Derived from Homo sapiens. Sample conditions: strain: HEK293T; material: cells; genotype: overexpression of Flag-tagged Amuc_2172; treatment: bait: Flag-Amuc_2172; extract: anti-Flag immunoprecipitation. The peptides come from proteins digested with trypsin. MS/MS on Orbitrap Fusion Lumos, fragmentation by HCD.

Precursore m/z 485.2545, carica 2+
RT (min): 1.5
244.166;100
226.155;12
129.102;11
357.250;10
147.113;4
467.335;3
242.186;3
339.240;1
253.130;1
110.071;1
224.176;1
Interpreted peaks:
imm. H: 110.071
y1-H2O: 129.102
y1: 147.113
Best match: EAIDHEKK (confidence 0.60) or something else (confidence 0.40)
Observed mass: 968.494 Da